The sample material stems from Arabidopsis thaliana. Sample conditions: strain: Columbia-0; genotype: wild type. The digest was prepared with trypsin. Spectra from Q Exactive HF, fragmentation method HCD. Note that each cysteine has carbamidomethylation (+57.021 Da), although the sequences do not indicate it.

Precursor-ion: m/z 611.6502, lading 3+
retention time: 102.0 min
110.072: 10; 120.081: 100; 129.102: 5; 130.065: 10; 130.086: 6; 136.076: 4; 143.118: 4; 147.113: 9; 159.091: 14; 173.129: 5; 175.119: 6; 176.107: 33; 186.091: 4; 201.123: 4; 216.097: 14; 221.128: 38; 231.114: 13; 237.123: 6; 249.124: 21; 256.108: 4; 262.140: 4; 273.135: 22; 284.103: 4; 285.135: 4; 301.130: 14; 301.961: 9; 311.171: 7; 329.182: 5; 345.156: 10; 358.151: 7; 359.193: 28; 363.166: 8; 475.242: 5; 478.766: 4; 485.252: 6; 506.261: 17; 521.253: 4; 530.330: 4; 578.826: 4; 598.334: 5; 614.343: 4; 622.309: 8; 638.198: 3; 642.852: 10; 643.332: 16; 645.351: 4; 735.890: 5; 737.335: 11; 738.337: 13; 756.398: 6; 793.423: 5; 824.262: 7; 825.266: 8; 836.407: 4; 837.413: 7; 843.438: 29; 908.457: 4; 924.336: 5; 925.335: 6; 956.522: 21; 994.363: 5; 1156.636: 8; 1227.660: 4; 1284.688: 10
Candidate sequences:
1) FTNWGASIISLHFPDK (99%)
Mods: none; Elemental formula: C87H125N21O23; Monoisotopic mass: 1831.9257 Da; Intensity explained: 68%; Bonds covered: 12 of 15; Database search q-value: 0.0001
Assigned peaks:
* 147.113 = y1
* 262.140 = y2
* 359.193 = y3
* 506.261 = y4
* 756.398 = y6
* 843.438 = y7
* 956.522 = y8
* 478.766 = y8²⁺
* 1156.636 = y10
* 578.826 = y10²⁺
* 614.343 = y11²⁺
* 1284.688 = y12
* 642.852 = y12²⁺
* 735.890 = y13²⁺
* 249.124 = b2
* 363.166 = b3
* 129.102 = y1-H2O
* 130.086 = y1-NH3
* 231.114 = b2-H2O
* 345.156 = b3-H2O
* 221.128 = a2
* 173.129 = internal SI-CO
* 201.123 = internal SI
* 216.097 = internal TN
* 273.135 = internal NW-CO
* 285.135 = internal HF
* 301.130 = internal NW
* 329.182 = internal GASI
* 358.151 = internal NWG
* 485.252 = internal SLHF
* 110.072 = Imm-H
* 120.081 = Imm-F
* 159.091 = Imm-W